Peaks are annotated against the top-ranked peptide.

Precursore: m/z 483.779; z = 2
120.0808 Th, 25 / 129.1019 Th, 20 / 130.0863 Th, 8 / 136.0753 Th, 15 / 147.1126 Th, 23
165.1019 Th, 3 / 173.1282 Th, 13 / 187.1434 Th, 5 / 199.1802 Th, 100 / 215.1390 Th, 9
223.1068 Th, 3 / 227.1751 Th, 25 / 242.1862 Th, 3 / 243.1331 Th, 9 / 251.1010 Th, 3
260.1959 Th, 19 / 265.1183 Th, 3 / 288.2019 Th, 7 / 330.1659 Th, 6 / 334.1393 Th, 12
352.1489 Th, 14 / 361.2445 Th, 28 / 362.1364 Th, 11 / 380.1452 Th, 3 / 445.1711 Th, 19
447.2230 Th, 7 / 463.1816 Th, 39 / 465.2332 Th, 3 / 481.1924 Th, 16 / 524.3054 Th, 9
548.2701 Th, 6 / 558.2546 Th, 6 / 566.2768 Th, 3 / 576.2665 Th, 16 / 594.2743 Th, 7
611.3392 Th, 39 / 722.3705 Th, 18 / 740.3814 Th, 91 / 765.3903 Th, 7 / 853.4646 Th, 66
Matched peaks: y1 at 147.1126, y2 at 260.1959, y3 at 361.2445, y4 at 524.3054, y5 at 611.3392, y6 at 740.3814, y7 at 853.4646, b2 at 227.1751, y1-H2O at 129.1019, y1-NH3 at 130.0863, y2-H2O at 242.1862, y6-H2O at 722.3705, a2 at 199.1802, TI-CO internal at 187.1434, TI internal at 215.1390, SY-CO internal at 223.1068, LE internal at 243.1331, SY internal at 251.1010, YT internal at 265.1183, LES internal at 330.1659, SYT-H2O internal at 334.1393, SYT internal at 352.1489, ESY-H2O internal at 362.1364, ESY internal at 380.1452, SYTI internal at 465.2332, ESYT internal at 481.1924, imm Y at 136.0753
Likeliest peptide: ILESYTIK
Confidence: confident
Theoretical neutral mass: 965.5433 Da; Cleavages seen: 7 of 7; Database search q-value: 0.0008; Observed mass: 965.543 Da; Order not shown by the fragments: none

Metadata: Digestion was done with trypsin. Which instrument? Q Exactive.